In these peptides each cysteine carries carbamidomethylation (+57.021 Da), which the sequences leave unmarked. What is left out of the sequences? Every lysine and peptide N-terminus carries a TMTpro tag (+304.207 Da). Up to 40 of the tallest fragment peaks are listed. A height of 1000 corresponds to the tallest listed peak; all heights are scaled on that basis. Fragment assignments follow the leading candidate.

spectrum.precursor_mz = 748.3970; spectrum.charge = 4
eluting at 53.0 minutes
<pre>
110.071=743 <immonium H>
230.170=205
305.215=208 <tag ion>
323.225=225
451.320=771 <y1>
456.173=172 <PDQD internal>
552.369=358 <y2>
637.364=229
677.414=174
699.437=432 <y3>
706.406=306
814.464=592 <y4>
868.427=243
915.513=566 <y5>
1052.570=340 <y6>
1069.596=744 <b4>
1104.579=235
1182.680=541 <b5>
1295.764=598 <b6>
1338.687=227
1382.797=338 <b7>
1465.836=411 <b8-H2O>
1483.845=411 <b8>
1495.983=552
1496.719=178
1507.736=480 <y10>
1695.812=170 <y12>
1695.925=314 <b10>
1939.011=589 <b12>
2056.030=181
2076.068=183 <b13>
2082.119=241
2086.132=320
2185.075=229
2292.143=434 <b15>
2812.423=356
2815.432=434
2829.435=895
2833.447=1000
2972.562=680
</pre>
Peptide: KGCDLISTPDQDHTDFTK - 0.99
Modified residues: only the fixed ones | Calculated monoisotopic mass: 2989.5637 Da | Error: -1.6 ppm | Intensity explained: 58% | Cleavages seen: 12 of 17 | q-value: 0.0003 | Precursor neutral mass: 2989.559 Da

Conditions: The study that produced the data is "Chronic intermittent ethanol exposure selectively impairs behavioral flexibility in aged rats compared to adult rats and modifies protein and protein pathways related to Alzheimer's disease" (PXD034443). The sample originates from Rattus norvegicus. Sample conditions: material: hippocampus; time: aged (70 weeks old at start); tmt mix: ethanol gavage and water gavage rats; fraction: 2. The protein sample was treated with trypsin for digestion. Instrument = Q Exactive HF.